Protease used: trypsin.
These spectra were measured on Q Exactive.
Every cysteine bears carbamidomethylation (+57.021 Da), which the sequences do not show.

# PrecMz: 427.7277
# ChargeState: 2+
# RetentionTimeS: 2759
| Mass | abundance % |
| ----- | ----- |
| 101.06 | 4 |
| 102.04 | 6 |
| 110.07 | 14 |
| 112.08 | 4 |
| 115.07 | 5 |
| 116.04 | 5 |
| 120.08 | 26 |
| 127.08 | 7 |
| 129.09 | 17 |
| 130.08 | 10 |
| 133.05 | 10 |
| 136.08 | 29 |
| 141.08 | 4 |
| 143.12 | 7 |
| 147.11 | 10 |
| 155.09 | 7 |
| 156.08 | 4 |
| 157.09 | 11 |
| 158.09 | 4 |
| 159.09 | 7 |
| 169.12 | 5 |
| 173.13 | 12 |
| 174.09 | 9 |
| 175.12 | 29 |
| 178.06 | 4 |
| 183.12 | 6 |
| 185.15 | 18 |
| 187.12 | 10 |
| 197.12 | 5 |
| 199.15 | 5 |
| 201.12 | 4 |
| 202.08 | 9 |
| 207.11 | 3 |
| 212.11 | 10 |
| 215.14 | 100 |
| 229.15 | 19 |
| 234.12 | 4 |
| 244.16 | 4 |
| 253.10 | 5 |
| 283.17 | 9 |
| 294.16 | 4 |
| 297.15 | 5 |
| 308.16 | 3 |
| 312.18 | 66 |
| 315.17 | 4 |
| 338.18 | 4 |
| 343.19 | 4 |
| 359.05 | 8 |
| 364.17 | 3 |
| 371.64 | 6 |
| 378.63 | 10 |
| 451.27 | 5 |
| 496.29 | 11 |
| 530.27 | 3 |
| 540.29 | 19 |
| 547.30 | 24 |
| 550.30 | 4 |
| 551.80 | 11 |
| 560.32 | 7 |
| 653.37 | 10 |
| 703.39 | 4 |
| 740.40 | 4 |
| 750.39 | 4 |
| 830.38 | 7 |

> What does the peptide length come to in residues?
The peptide is 7 residues long.

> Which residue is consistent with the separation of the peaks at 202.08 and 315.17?
The difference is 113.09, which corresponds to leucine or isoleucine (L/I), residue mass 113.08.

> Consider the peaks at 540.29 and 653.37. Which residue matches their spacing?
Gap 113.08: leucine or isoleucine (L/I), residue mass 113.08.

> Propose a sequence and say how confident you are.
NSLLDHR [95%]

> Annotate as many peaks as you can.
110.07 Imm-H, 174.09 a2, 175.12 y1, 202.08 b2, 297.15 b3-H2O, 312.18 y2, 315.17 b3, 540.29 y4, 653.37 y5, 740.40 y6

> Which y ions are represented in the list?
y1, y2, y4, y5 and y6.

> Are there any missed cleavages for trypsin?
None were missed.

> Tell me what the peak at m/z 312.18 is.
That's y2 at m/z 312.18, in other words the last 2 residues (HR), charge 1+.